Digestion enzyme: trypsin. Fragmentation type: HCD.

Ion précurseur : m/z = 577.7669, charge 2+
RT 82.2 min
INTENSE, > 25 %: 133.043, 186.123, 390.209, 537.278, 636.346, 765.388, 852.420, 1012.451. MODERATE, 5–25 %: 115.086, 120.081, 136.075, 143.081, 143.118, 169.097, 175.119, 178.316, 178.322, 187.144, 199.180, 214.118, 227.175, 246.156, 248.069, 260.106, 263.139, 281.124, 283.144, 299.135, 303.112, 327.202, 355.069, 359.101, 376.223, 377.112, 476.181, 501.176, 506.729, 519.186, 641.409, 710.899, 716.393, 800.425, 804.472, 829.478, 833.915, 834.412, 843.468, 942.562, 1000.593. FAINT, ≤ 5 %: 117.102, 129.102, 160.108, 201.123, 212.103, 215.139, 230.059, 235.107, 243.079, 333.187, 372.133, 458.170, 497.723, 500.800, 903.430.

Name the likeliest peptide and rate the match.
1. [+43.0058]-VC[+57.0215]SEVFGSAR - 0.85

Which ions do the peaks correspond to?
175.12,y1
246.16,y2
333.19,y3
390.21,y4
537.28,y5
636.35,y6
765.39,y7
852.42,y8
1012.45,y9
506.73,y9++
143.08,b1
303.11,b2
519.19,b4
834.41,y8-H2O
497.72,y9-H2O++
372.13,b3-H2O
501.18,b4-H2O
115.09,a1
230.06,C[+57.0215]S-H2O internal
248.07,C[+57.0215]S internal
359.10,C[+57.0215]SE-H2O internal
377.11,C[+57.0215]SE internal
476.18,C[+57.0215]SEV internal
120.08,imm F
133.04,imm C(cam)

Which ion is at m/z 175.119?
The ion at m/z 175.119 is y1, corresponding to the last residue (R), charge 1+.